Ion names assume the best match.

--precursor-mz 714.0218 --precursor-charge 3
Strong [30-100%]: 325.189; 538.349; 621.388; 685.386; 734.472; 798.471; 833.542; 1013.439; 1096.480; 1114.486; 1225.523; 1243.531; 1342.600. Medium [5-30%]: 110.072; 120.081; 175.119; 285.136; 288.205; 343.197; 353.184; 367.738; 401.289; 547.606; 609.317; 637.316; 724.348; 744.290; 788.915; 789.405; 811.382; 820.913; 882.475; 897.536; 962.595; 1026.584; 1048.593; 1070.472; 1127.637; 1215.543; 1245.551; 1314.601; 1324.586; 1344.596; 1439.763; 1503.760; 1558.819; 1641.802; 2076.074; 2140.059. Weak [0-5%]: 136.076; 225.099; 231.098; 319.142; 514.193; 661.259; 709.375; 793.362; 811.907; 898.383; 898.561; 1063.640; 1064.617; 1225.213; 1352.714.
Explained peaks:
Imm-H 110.072
Imm-F 120.081
y1 175.119
int HS 225.099
int TE 231.098
int FH 285.136
y2 288.205
a4 325.189
y5^2 343.197
b4 353.184
y3 401.289
y4 538.349
a6 609.317
y5-CH4SO 621.388
b6 637.316
y5 685.386
b7 724.348
y6-CH4SO 734.472
y14-CH4SO^2 788.915
b8-H2O 793.362
y6 798.471
b8 811.382
y14-H2O^2 811.907
y14^2 820.913
y7-CH4SO 833.542
y7 897.536
b10 1013.439
y8 1026.584
b11-H2O 1096.480
b11 1114.486
y9 1127.637
a12 1215.543
b12-H2O 1225.523
b12 1243.531
a13 1314.601
b13-H2O 1324.586
b13 1342.600
y13-CH4SO 1439.763
y13 1503.760
p 2140.059
Best hit: (-17.03)-QGAIFHSSSDTEVIM(+15.99)HLIR
Certainty: 99%
Modifications: cyclisation to pyroglutamate on the N-terminus and oxidation on M15 | Formula: C93H146N26O30S | Calculated monoisotopic mass: 2139.0419 Da | Precursor mass error: +0.8 ppm | Matched intensity: 84% | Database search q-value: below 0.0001 | Source protein: Amidophosphoribosyltransferase (purF, P65831) | Location: 128-146 | Measured neutral mass: 2139.044 Da | Stretches of unproven order: Q1-I4, S9-D10

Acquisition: The material is from Staphylococcus aureus. The protease here was trypsin. The spectra were recorded on Orbitrap Fusion Lumos.